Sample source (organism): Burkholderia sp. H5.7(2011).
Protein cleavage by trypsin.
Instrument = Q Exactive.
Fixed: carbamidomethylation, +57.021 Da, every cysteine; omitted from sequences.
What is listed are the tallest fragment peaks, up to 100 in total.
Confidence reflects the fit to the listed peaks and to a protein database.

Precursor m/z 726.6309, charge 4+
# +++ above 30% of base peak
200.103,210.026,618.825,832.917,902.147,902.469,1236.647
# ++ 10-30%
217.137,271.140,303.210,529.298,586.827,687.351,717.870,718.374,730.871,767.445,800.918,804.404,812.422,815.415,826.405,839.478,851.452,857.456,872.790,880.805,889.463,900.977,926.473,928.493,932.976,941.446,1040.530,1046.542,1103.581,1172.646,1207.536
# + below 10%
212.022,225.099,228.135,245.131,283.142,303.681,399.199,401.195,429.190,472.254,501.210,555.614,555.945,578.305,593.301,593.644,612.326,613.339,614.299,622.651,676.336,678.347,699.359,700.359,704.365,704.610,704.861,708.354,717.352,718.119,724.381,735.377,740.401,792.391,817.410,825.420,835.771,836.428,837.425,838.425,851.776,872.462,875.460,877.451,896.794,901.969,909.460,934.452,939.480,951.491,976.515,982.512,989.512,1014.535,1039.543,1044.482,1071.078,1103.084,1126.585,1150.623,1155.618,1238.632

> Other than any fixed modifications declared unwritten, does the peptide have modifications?
Yes, namely oxidation on M22.

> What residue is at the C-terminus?
K, lysine.

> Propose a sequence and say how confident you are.
- AQAQGDKLNLSLGFSHPVVHQM(ox)PEGVK (almost certain, 99%)

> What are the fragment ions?
ion	m/z
b2	200.103
internal SH	225.099
internal LN	228.135
b3	271.140
b4	399.199
internal GFSH	429.190
y5	529.298
y15 3+	555.614
y11-CH4SO 2+	586.827
y16 3+	593.301
y11 2+	618.825
y6	676.336
y12-H2O 2+	678.347
y12 2+	687.351
internal PVVHQM(ox)	708.354
y13 2+	730.871
b22 3+	792.391
y15-CH4SO 2+	800.918
y7	804.404
b8	812.422
b16-H2O 2+	825.420
y15 2+	832.917
y23 3+	835.771
y16-CH4SO 2+	857.456
y8-CH4SO	877.451
y16 2+	889.463
y17-CH4SO 2+	900.977
y25 3+	902.147
b9-NH3	909.460
b9	926.473
y17 2+	932.976
y8	941.446
y18 2+	989.512
y19-CH4SO 2+	1014.535
b10	1039.543
y9	1040.530
y19 2+	1046.542
y20-CH4SO 2+	1071.078
y20 2+	1103.084
y20 2+ isotope	1103.581
b11	1126.585
y11-CH4SO	1172.646
y11	1236.647

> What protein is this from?
Large ribosomal subunit protein uL6 (rplF, A0AA88Z7M0, Burkholderia cepacia), residues 95 to 121; it is shared, with other genes numbering 1.

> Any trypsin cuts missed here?
1 in total, after K7.

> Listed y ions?
y5, y6, y7, y8, y9, y11, y12, y13, y15, y16, y17, y18, y19, y20, y23 and y25.

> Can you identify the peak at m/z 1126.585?
It is b11 at m/z 1126.585: the first 11 residues (AQAQGDKLNLS), charge 1+.